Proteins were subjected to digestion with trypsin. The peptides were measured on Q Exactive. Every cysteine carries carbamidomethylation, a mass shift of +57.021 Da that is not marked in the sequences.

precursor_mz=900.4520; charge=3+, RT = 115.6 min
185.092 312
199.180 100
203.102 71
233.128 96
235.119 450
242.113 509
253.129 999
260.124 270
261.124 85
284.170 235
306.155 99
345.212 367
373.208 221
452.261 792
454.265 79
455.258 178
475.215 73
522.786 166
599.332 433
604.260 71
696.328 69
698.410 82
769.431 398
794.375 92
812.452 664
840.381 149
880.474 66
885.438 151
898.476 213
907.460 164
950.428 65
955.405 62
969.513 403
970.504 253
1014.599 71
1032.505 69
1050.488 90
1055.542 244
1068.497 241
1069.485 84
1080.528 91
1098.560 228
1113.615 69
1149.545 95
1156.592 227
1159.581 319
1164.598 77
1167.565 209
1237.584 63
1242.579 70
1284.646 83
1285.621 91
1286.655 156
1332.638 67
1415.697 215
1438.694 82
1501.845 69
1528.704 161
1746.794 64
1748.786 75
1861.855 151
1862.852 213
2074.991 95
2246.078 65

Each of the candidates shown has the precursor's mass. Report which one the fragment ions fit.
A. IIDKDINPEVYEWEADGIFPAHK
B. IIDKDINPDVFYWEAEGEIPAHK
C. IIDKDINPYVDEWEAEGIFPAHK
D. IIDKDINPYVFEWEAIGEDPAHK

Best fit: C
b and y ions matched: 7 for A, 6 for B, 14 for C and 7 for D.

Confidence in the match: 99%
Peak identities: a2 = 199.180 | y2 = 284.170 | internal PAH = 306.155 | y4 = 452.261 | b8^2 = 455.258 | internal PYVD = 475.215 | y5 = 599.332 | internal PYVDE = 604.260 | b6 = 698.410 | y7 = 769.431 | b7 = 812.452 | y8-H2O = 880.474 | y8 = 898.476 | y9 = 969.513 | b9-NH3 = 1055.542 | y10-H2O = 1080.528 | y10 = 1098.560 | y11 = 1284.646 | b11 = 1286.655 | b12 = 1415.697 | y13 = 1528.704